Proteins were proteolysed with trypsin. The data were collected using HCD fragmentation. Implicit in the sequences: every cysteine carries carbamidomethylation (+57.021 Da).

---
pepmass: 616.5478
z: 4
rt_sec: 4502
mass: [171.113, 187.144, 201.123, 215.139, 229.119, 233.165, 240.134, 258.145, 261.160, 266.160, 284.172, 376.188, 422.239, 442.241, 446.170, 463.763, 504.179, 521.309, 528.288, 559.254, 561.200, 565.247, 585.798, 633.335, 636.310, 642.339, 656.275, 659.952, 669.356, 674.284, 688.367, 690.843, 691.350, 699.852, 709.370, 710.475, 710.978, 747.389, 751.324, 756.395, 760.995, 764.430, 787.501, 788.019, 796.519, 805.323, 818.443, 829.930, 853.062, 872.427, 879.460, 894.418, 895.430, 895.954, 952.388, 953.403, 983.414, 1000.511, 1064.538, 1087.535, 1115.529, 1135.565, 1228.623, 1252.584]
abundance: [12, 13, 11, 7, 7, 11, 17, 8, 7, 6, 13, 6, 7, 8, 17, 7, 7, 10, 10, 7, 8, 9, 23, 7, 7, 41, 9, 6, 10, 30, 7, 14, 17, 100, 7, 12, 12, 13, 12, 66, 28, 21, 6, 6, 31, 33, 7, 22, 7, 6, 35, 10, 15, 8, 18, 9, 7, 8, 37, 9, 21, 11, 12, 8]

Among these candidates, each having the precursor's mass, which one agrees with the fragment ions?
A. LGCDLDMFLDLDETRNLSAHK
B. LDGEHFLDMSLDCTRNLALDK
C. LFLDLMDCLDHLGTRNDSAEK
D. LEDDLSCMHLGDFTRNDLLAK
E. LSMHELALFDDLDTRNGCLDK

A
Tally of matched b and y ions: 15 for A, 1 for B, 1 for C, 1 for D and 1 for E.

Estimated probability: 99%
Peak annotations: 284.172 = y2+, 442.241 = y4+, 463.763 = y8++, 528.288 = y9++, 585.798 = y10++, 642.339 = y11++, 699.852 = y12++, 756.395 = y13++, 829.930 = y14++, 171.113 = b2+, 446.170 = b4+, 559.254 = b5+, 674.284 = b6+, 805.323 = b7+, 952.388 = b8+, 266.160 = y2-H2O+, 633.335 = y11-H2O++, 690.843 = y12-H2O++, 747.389 = y13-H2O++, 656.275 = b6-H2O+, 201.123 = int. LS, 229.119 = int. DL, 233.165 = int. FL-CO, 261.160 = int. FL, 376.188 = int. FLD, 504.179 = int. CDLD, 691.350 = y12-H2O++ 13C